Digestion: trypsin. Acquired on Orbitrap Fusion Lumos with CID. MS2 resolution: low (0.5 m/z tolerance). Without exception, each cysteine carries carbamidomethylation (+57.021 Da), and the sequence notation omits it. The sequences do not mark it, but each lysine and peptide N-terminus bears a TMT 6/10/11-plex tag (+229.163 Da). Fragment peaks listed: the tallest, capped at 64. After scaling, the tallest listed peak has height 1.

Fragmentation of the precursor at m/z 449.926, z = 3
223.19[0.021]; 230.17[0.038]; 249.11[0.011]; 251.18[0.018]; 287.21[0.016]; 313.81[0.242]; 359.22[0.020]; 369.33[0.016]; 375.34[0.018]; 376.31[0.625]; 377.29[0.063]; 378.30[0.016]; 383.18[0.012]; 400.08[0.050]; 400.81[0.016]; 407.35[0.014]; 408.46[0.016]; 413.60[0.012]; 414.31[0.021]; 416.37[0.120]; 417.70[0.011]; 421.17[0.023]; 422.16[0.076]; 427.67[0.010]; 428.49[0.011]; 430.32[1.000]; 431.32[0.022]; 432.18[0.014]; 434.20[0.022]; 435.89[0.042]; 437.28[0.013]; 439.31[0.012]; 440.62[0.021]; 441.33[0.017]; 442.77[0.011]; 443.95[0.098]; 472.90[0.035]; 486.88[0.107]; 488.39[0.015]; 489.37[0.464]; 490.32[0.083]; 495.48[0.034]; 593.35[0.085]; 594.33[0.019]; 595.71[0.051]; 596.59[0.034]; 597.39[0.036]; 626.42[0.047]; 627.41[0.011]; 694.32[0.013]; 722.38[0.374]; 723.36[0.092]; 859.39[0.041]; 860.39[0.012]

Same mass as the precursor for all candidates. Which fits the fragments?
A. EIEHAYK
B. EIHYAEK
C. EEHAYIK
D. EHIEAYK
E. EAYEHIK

Answer: E (EAYEHIK). How many b and y ions match? 5 for A, 5 for B, 10 for C, 6 for D and 12 for E.

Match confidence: 99%
Identified fragments:
313.81 → y3^2
376.31 → y1
377.29 → y1 13C
430.32 → b2 or b5^2
443.95 → precursor-H2O^3
486.88 → b6^2
489.37 → y2
490.32 → y2 13C
495.48 → y6^2
593.35 → b3
594.33 → b3 13C
626.42 → y3
627.41 → y3 13C
722.38 → b4
723.36 → b4 13C
859.39 → b5
860.39 → b5 13C